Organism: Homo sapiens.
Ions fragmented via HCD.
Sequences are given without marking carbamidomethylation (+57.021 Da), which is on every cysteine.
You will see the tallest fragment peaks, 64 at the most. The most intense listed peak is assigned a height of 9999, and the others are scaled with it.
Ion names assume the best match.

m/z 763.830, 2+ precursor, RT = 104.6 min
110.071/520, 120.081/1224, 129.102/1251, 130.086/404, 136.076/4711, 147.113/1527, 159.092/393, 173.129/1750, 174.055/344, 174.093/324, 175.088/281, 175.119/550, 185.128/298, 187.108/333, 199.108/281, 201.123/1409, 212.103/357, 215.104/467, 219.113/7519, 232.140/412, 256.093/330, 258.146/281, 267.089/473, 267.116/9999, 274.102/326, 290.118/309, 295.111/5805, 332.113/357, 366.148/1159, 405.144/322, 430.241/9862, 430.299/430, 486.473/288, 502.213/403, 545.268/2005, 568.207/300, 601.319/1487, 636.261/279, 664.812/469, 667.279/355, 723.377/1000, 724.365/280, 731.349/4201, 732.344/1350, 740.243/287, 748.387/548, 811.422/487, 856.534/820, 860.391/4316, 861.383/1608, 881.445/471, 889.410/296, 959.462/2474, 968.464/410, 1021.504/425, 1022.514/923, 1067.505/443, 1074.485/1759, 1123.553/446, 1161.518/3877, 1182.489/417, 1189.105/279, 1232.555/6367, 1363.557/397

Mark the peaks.
175.119: y1
232.140: y2
430.241: y4
545.268: y5
731.349: y6
860.391: y7
959.462: y8
1074.485: y9
1161.518: y10
1232.555: y11
295.111: b2
366.148: b3
568.207: b5
667.279: b6
267.116: a2
187.108: internal-DV-CO
199.108: internal-PT
215.104: internal-DV
256.093: internal-ASD-H2O
274.102: internal-ASD
290.118: internal-MAS
405.144: internal-MASD
136.076: Y immonium
159.092: W immonium

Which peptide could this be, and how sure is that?
* YMASDVEWDPTGR [99%]

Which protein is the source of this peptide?
Eukaryotic translation initiation factor 3 subunit B (EIF3B, P55884), residues 652 to 664.

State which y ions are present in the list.
y1, y2, y4, y5, y6, y7, y8, y9, y10 and y11.

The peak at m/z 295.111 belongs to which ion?
For m/z 295.111, the assignment is b2: the first 2 residues (YM), charge 1+.